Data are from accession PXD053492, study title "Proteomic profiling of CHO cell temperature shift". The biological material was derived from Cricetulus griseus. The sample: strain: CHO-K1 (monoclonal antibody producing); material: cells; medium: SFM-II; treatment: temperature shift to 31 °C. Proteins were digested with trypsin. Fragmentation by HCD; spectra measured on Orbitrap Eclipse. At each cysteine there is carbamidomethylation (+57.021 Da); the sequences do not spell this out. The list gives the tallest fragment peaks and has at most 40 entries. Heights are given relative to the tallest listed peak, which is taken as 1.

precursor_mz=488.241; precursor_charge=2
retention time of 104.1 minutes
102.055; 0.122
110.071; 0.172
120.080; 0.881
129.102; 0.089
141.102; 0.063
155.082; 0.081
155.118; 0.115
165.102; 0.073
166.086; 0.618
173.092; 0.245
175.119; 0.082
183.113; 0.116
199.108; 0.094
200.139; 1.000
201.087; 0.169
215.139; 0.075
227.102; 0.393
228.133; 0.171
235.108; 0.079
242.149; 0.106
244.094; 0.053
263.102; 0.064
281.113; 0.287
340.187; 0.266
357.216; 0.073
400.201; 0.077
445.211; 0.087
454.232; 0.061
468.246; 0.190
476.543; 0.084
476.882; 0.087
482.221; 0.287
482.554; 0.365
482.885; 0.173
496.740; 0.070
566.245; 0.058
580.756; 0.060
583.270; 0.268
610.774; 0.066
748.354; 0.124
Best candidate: NIPELQDF - 98%
Mods: none
Bond coverage: 4 of 7
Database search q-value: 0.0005
Order taken from the database: N1-I2, P3-E4, L5-Q6
Identified fragments: 102.06: imm E; 120.08: imm F; 166.09: y1; 199.11: int PE-CO; 200.14: a2; 227.10: int PE; 228.13: b2; 242.15: int LQ; 244.09: int QD; 263.10: y2-H2O; 281.11: y2; 340.19: int IPE; 454.23: b4; 468.25: int PELQ; 583.27: int PELQD; 748.35: y6